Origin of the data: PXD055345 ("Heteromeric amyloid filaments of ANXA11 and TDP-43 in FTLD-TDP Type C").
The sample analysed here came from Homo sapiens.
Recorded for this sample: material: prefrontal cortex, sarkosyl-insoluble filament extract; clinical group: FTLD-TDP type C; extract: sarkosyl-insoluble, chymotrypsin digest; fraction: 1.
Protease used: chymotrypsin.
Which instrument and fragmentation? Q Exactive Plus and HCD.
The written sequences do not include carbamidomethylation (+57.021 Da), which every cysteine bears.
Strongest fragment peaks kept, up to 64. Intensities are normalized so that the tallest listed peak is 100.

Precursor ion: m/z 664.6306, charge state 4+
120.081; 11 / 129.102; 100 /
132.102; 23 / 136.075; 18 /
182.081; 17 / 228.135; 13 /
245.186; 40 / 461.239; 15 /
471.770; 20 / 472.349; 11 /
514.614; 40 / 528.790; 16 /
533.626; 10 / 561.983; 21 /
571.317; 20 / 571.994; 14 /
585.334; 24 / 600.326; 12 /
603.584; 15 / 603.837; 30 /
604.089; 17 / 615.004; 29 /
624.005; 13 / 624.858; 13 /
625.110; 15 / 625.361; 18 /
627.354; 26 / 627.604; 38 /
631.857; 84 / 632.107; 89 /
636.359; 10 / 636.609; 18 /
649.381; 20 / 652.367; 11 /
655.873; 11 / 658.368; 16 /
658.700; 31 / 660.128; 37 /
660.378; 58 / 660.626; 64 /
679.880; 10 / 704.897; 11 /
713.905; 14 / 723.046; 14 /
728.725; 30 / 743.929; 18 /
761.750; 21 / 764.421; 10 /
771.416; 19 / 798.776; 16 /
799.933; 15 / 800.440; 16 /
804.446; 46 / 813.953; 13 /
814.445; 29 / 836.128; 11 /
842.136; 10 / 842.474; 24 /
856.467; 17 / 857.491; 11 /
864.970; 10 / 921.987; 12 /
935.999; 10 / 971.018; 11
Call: ERSKAIEKNLKEDGISAAKDVKLL (confidence 0.99)
Molecular formula: C115H203N33O38; Calculated mass: 2654.4967 Da; Error: -1.3 ppm; Bond coverage: 16 of 23; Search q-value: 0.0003; From protein: Guanine nucleotide-binding protein G(o) subunit alpha (GNAO1, P09471); Protein positions: 14-37; Measured neutral mass: 2654.493 Da; Order taken from the database: E1-E7, K19-D20
Fragment assignments: y1 at 132.102 | y2 at 245.186 | y4 at 472.349 | y13++ at 679.880 | y14++ at 743.929 | y16++ at 857.491 | y16+++ at 571.994 | b7 at 814.445 | b8++ at 471.770 | b9++ at 528.790 | b10++ at 585.334 | b11++ at 649.381 | b12++ at 713.905 | b13++ at 771.416 | b13+++ at 514.614 | b14++ at 799.933 | b14+++ at 533.626 | b15++ at 856.467 | b15+++ at 571.317 | b16+++ at 600.326 | b17+++ at 624.005 | b18++ at 971.018 | b20+++ at 728.725 | b21+++ at 761.750 | b22+++ at 804.446 | b23+++ at 842.136 | b12-H2O++ at 704.897 | precursor-H2O++++ at 660.128 | precursor-NH3++++ at 660.378 | internal NL at 228.135 | precursor-NH3++++ iso1 at 660.626 | b14++ iso1 at 800.440 | b23+++ iso1 at 842.474